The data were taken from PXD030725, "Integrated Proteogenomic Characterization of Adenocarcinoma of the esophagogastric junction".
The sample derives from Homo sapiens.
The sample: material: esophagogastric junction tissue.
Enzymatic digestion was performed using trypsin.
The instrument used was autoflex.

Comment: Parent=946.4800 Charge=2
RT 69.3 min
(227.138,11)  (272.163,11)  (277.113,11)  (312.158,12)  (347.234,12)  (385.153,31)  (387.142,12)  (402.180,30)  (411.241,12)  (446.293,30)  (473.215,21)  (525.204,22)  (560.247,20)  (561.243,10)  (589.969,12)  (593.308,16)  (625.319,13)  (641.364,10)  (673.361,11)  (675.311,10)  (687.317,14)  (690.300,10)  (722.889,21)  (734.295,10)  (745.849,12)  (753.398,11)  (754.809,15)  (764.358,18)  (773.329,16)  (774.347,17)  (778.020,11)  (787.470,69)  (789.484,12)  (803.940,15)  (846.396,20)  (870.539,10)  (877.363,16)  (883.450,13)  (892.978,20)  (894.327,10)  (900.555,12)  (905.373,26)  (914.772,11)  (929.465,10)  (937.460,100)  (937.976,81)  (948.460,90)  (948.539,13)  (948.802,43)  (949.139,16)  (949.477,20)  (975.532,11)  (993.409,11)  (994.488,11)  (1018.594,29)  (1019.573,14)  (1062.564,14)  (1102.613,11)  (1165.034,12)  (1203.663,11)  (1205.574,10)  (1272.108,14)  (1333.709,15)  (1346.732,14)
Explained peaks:
m/z 446.29: y4
m/z 787.47: y7 +PMI
m/z 900.56: y8 +L
m/z 1102.61: y10 +DS
m/z 1203.66: y11 +T
m/z 402.18: b3 +QC[Carbamidomethyl]I
m/z 473.22: b4 +A
m/z 560.25: b5 +S
m/z 385.15: b3-NH3
m/z 937.46: prec-H2O^2
m/z 641.36: internal PMIVSI
Best match: QC[Carbamidomethyl]IASETDSLPMIVSIK, firm, 98%
Formula: C80H138N20O28S2 | Theoretical neutral mass: 1890.9431 Da | Precursor error: +1.2 ppm | Bonds covered: 8 of 16 | Protein: Left-right determination factor 1 (LEFTY1, O75610) | Position in protein: 315-331 | Neutral mass: 1890.945 Da | Residues whose order the peaks leave open: Q1-I3, D8-S9, P11-I13, V14-K17